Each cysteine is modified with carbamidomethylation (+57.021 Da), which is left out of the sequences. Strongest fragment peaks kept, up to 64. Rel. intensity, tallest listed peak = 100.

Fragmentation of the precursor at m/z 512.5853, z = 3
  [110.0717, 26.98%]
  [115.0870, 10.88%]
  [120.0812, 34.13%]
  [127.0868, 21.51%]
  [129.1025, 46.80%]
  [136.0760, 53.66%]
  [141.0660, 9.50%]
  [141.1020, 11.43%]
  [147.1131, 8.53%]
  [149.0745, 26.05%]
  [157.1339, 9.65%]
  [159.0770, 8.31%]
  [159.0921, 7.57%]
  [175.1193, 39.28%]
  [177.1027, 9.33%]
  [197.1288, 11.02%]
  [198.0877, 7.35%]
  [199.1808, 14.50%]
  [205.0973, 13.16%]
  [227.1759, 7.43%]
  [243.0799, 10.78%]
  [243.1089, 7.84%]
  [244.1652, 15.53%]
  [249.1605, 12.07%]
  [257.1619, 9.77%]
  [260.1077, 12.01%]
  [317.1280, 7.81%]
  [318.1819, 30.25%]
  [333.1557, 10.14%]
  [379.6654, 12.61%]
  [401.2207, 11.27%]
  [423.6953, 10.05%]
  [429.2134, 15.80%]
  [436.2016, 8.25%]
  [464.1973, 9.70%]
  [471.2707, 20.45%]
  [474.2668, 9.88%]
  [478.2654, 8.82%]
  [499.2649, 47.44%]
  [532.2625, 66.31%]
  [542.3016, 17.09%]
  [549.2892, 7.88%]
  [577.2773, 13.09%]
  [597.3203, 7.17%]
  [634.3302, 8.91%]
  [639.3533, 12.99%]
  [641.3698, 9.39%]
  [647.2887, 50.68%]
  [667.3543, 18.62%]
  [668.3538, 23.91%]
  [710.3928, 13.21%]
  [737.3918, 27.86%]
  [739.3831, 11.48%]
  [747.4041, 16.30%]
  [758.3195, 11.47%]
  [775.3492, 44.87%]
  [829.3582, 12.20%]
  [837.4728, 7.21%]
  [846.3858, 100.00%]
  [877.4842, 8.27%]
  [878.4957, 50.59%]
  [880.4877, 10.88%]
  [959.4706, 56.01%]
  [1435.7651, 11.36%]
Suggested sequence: MQGFIIAQDYGHR
Match probability: 0.99
PTMs: none
Formula: C68H102N20O19S
Mass error: -0.7 ppm
Share of listed intensity explained: 53%
Order not fixed by the main ion series: M1-Q2, Y10-H12
Assigned peaks:
110.0717: imm H
120.0812: imm F
136.0760: imm Y
175.1193: y1
177.1027: int(GF-CO)
199.1808: int(II-CO)
205.0973: int(GF)
227.1759: int(II)
243.0799: b2-NH3
260.1077: b2
317.1280: b3
318.1819: int(GFI)
333.1557: int(QGF)
379.6654: y6-NH3++
423.6953: y7++
436.2016: a4
464.1973: b4
532.2625: y4
549.2892: a5
577.2773: b5
647.2887: y5
758.3195: y6-NH3
775.3492: y6
829.3582: y7-NH3
846.3858: y7
959.4706: y8

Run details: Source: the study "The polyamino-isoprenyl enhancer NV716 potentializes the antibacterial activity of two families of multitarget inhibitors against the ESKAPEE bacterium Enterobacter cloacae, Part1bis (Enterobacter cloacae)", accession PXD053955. Taxonomy: Enterobacter cloacae. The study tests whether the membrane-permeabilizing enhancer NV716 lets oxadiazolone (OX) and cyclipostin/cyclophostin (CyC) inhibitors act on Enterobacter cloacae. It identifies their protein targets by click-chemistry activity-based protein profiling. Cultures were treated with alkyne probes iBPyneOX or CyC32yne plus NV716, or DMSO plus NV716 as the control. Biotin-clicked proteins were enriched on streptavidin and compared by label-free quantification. Sample conditions: strain: ATCC 23355; material: cell lysate; extract: streptavidin enrichment of click-labelled proteins. The proteins had been digested by trypsin. MS instrument: Q Exactive Plus. These are deconvoluted peaks, so an ion of higher charge, the precursor included, can appear at its 1+ m/z.